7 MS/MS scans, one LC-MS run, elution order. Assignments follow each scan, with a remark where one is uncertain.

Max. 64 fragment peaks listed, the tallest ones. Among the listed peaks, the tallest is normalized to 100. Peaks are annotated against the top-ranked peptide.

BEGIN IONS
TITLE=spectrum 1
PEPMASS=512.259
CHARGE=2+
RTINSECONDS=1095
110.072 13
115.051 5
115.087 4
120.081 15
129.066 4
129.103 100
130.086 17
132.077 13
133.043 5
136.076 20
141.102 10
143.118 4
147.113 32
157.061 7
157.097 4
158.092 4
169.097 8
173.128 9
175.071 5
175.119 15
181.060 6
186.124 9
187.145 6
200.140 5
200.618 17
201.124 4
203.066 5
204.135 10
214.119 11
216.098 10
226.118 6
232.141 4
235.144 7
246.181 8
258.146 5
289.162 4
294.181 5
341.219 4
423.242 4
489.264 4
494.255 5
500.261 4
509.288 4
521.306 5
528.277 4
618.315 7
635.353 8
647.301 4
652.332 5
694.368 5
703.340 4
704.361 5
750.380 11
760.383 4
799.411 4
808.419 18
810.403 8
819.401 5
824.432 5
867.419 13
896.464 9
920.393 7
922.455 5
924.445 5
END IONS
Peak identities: no ion series assigned
What it could be: unknown
Neutral mass: 1022.503 Da

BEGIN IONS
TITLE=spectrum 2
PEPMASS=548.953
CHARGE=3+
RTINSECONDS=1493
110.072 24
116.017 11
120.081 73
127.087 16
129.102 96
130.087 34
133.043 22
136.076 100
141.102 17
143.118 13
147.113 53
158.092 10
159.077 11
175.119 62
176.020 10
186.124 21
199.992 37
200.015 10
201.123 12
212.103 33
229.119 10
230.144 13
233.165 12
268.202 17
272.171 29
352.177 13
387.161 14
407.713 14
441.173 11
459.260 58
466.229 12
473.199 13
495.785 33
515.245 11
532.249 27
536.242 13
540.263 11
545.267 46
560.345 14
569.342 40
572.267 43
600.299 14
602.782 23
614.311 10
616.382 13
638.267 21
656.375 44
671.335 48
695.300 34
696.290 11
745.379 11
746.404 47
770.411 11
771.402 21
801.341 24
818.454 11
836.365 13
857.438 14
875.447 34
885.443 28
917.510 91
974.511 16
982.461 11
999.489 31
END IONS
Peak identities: 147.113 [y1]; 560.345 [y5]; 746.404 [y7]; 875.447 [y8]; 974.511 [y9]; 186.124 [b1]; 473.199 [b4]; 572.267 [b5]; 671.335 [b6]; 770.411 [b7]; 129.102 [y1-H2O]; 130.087 [y1-NH3]; 857.438 [y8-H2O]
What it could be:
1. (+57.02)-KGDDVVVEGEGKVEK (prob. 0.25)
2. K(+57.02)GDDVVVEGEGKVEK (prob. 0.20)
3. KGD(+57.02)DVVVEGEGKVEK (prob. 0.15)
4. KGDD(+57.02)VVVEGEGKVEK (prob. 0.15)
Neutral mass: 1643.837 Da

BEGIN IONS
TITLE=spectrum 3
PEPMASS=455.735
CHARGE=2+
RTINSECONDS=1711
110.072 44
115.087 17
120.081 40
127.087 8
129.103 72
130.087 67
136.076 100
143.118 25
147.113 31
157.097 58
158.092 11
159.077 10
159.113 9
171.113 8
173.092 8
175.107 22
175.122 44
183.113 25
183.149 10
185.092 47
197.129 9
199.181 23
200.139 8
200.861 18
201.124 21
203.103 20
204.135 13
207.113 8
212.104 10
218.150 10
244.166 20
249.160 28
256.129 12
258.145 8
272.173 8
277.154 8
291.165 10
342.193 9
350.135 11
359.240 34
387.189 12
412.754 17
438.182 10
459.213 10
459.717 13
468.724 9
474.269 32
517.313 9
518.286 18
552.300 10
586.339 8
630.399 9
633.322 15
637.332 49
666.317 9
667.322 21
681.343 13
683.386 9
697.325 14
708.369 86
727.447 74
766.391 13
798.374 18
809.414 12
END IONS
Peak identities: 175.122 [y1]; 359.240 [y3]; 474.269 [y4]; 637.332 [y5]; 708.369 [y6]; 809.414 [y7]; 203.103 [b2]; 158.092 [y1-NH3]; 185.092 [b2-H2O]; 256.129 [b3-H2O]; 175.107 [a2]; 350.135 [internal AYD]; 136.076 [Y immonium]
What it could be:
1. TTAYDIAR (prob. 0.99)
Theoretical neutral mass: 909.4556 Da
Neutral mass: 909.455 Da

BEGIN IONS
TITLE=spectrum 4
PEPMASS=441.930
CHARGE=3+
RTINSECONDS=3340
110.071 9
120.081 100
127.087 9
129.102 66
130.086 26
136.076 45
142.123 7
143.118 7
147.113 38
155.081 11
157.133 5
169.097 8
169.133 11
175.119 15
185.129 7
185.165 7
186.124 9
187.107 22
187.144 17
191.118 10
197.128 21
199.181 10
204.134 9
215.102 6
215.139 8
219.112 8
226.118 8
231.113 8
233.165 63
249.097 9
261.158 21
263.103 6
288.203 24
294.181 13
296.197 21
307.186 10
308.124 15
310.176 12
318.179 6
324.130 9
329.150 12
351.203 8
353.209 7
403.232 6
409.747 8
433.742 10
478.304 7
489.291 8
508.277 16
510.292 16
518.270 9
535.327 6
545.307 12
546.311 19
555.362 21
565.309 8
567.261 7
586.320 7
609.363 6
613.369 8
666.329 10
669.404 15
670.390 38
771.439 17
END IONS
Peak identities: 147.113 [y1]; 294.181 [y2]; 204.134 [y3++]; 478.304 [y4]; 296.197 [y5++]; 324.130 [b2]; 219.112 [b3++]; 565.309 [b4]; 129.102 [y1-H2O]; 130.086 [y1-NH3]; 613.369 [internal PAIALF]; 110.071 [H immonium]; 120.081 [F immonium]
What it could be:
1. EH(+57.02)LKPAIALFK (prob. 0.40)
2. (+57.02)-EHLKPAIALFK (prob. 0.15)
3. E(+57.02)HLKPAIALFK (prob. 0.15)
Neutral mass: 1322.768 Da

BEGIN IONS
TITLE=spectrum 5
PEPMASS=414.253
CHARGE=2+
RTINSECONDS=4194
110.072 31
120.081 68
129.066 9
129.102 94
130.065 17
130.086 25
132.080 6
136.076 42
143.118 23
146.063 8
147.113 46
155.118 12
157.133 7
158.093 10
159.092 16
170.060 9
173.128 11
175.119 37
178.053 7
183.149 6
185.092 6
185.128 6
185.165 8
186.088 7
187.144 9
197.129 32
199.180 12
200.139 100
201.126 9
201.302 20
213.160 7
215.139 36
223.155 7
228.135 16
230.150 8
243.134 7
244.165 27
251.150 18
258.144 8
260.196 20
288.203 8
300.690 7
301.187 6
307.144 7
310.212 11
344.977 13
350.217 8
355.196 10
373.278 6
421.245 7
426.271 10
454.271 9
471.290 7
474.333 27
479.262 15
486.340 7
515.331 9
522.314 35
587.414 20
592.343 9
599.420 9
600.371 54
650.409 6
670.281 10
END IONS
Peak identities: no ion series assigned
What it could be: unidentified
Neutral mass: 826.491 Da

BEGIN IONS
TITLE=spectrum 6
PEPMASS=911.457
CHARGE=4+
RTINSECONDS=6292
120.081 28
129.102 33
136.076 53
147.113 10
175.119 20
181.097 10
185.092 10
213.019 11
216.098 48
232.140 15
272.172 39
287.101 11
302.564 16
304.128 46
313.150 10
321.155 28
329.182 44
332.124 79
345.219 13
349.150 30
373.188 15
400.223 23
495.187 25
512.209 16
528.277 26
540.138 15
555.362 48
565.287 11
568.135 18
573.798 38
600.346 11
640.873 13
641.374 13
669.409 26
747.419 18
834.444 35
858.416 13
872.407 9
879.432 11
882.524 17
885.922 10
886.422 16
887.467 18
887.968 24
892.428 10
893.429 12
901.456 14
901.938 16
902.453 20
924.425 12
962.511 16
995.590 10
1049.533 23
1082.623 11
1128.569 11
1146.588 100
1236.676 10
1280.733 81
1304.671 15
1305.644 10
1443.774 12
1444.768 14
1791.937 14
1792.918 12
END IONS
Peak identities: 175.119 [y1]; 272.172 [y2]; 600.346 [y5]; 747.419 [y6]; 834.444 [y7]; 962.511 [y8]; 1049.533 [y9]; 1146.588 [y10]; 573.798 [y10++]; 1304.671 [y12]; 216.098 [b2]; 329.182 [b3]; 400.223 [b4]; 528.277 [b5]; 1128.569 [y10-H2O]; 565.287 [y10-NH3++]; 902.453 [y17-H2O++]; 901.456 [b17-H2O++]; 901.938 [b17-NH3++]; 185.092 [internal PS]; 313.150 [internal PSQ]; 349.150 [internal SFN]; 373.188 [internal QPF]; 120.081 [F immonium]; 136.076 [Y immonium]
What it could be:
1. TNLAQPFQAGNYSTTPKPFSSVSAPSQSFNTLPR at M+2 (prob. 0.85)
Theoretical neutral mass: 3639.7958 Da
Neutral mass: 3641.799 Da (M+2 peak)

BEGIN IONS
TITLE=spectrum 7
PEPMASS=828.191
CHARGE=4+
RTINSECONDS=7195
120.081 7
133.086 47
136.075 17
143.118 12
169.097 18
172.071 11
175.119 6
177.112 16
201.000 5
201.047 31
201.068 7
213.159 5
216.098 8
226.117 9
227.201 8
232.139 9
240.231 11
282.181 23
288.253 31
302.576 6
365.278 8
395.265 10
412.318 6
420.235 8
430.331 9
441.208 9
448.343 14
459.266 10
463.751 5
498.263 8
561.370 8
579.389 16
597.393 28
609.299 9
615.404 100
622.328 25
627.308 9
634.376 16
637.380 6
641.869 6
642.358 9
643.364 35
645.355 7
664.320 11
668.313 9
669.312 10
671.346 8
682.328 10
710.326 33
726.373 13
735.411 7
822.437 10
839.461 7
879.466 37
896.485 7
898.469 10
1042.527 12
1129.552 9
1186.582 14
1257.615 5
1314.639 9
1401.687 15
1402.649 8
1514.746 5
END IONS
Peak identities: 175.119 [y1]; 232.139 [y2]; 459.266 [y4]; 622.328 [y5]; 735.411 [y6]; 822.437 [y7]; 879.466 [y8]; 1042.527 [y9]; 1129.552 [y10]; 1186.582 [y11]; 1257.615 [y12]; 1314.639 [y13]; 1514.746 [y15]; 898.469 [y18++]; 896.485 [b9]; 143.118 [a2]; 216.098 [internal SGA]; 282.181 [internal IPA]; 395.265 [internal IPAI]; 441.208 [internal PQSQ]; 627.308 [internal PQSQSV]; 136.075 [Y immonium]
What it could be:
1. GIPQSQSVVLSSSQIPAILSGAGSYGSLYNLGR at M+3 (prob. 0.98)
Theoretical neutral mass: 3305.7256 Da
Neutral mass: 3308.735 Da (M+3 peak)

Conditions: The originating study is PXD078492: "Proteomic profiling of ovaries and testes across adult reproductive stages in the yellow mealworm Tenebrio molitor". This one is from Tenebrio molitor. Sample conditions: material: ovary; time: 1 days post-eclosion. The proteins had been digested by trypsin. The instrument in this experiment was Q Exactive HF; ions were fragmented by HCD.